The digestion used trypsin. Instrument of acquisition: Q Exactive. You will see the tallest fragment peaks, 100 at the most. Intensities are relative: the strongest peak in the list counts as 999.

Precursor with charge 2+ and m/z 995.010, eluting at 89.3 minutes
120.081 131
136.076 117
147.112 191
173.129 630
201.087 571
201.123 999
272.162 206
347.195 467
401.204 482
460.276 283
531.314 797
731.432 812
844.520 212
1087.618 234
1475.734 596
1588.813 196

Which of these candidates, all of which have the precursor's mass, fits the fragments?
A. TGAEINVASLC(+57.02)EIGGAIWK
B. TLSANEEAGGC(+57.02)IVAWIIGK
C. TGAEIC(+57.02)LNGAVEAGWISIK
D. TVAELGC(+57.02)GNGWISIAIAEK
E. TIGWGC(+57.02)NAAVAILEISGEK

D - TVAELGC(+57.02)GNGWISIAIAEK. b and y ion matches: 1 for A, 1 for B, 1 for C, 12 for D and 2 for E.

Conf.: near certain
Peak identities:
147.112,y(1)
173.129,a(2)
201.087,internal AE
201.123,b(2)
272.162,b(3)
347.195,y(3)
401.204,b(4)
460.276,y(4)
531.314,y(5)
731.432,y(7)
844.520,y(8)
1087.618,y(10)
1475.734,y(14)
1588.813,y(15)